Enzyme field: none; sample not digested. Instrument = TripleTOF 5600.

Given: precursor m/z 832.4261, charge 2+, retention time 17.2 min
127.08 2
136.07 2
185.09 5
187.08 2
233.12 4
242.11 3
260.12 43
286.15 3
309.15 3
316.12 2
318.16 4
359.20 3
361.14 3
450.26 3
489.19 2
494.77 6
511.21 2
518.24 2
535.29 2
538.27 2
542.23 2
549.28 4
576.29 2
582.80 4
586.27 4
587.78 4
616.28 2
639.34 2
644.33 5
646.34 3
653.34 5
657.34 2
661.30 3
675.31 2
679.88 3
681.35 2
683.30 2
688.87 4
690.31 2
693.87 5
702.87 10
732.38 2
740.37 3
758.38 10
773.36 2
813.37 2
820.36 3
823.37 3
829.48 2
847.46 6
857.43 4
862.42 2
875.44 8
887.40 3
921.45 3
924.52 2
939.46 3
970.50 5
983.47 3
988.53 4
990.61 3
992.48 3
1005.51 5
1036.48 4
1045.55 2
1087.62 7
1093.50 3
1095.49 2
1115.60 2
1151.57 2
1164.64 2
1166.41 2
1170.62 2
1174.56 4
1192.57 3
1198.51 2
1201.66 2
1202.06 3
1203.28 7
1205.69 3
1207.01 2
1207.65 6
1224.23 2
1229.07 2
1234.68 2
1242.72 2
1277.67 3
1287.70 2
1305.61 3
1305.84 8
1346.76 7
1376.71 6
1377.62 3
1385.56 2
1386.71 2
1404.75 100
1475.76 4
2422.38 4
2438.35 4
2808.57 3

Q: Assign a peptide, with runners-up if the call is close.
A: GPYPGPGGHTATVLVPSG (0.99)

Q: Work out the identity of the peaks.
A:
260.12 y_3
359.20 y_4
1346.76 y_15
683.30 b_8
820.36 b_9
921.45 b_10
992.48 b_11
1093.50 b_12
1192.57 b_13
1305.61 b_14
653.34 b_14^2
1404.75 b_15
702.87 b_15^2
242.11 y_3-H2O
538.27 b_12-H2O^2
1174.56 b_13-H2O
587.78 b_13-H2O^2
644.33 b_14-H2O^2
1386.71 b_15-H2O
693.87 b_15-H2O^2
127.08 a_2
1277.67 a_14
309.15 int. PGPG
136.07 immonium Y

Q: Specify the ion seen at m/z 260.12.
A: Ion y_3 is the peak at m/z 260.12: the last 3 residues (PSG), charge 1+.

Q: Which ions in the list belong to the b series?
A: b8, b9, b10, b11, b12, b13, b14 and b15.

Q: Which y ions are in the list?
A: y3, y4 and y15.